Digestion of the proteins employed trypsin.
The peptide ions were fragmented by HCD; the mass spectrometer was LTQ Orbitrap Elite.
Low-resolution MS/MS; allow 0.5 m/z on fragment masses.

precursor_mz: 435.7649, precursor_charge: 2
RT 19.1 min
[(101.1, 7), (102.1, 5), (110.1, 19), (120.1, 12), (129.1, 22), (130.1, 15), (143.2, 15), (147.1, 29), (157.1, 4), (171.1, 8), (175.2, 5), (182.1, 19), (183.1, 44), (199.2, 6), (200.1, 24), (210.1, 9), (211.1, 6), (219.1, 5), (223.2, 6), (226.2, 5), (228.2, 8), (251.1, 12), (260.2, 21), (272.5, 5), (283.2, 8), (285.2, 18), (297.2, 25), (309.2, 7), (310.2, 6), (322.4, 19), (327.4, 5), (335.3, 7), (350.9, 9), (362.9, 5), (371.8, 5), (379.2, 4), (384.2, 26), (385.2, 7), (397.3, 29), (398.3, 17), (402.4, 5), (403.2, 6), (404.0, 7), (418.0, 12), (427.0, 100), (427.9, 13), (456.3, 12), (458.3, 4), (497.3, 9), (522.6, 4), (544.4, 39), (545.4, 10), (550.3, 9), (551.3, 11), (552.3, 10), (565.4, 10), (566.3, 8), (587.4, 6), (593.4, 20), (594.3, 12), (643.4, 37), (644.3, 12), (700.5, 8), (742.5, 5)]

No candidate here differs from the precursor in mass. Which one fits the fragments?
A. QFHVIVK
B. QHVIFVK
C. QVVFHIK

C: QVVFHIK.

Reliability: 99%
What each peak is: a1 (101.1); immonium H (110.1); immonium F (120.1); y1-H2O (129.1); y1 (147.1); a2 (200.1); b2-H2O (210.1); b2 (228.2); y2 (260.2); b3-H2O (309.2); y5^2 (322.4); b3 (327.4); y6^2 (371.8); y3-H2O (379.2); y3 (397.3); precursor-H2O^2 (427.0); b4-H2O (456.3); y4 (544.4); y4 M+1 (545.4); b5-H2O (593.4); y5 (643.4); y5 M+1 (644.3); y6 (742.5)